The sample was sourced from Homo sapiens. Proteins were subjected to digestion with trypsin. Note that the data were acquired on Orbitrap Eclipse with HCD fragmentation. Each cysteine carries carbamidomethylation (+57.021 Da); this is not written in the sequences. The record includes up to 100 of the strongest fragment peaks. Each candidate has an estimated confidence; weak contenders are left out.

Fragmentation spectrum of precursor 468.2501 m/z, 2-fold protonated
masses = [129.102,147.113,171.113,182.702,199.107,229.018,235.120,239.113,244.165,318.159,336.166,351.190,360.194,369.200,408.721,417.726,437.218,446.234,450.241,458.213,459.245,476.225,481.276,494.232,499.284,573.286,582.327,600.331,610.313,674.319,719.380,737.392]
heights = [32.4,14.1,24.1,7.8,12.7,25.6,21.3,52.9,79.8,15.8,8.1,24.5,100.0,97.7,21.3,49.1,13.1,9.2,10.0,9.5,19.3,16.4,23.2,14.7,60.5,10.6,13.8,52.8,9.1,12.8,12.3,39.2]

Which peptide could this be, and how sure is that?
TPHTPGTPK, confident

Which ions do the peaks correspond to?
y1-18 at 129.102; y1 at 147.113; a2 at 171.113; b2 at 199.107; int. PH at 235.120; int. HT at 239.113; y2 at 244.165; b3-18 at 318.159; b3 at 336.166; y7-18^2 at 360.194; y7^2 at 369.200; y8-18^2 at 408.721; y8^2 at 417.726; b4 at 437.218; prec-18^2 at 459.245; y5-18 at 481.276; y5 at 499.284; y6-18 at 582.327; y6 at 600.331; b7-18 at 674.319; y7-18 at 719.380; y7 at 737.392

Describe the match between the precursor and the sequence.
Error -1.7 ppm vs. calculated m/z 468.2509.

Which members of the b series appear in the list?
b2, b3 and b4.

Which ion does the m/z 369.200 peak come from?
Assignment for m/z 369.200: y7^2, i.e. the last 7 residues (HTPGTPK), charge 2+.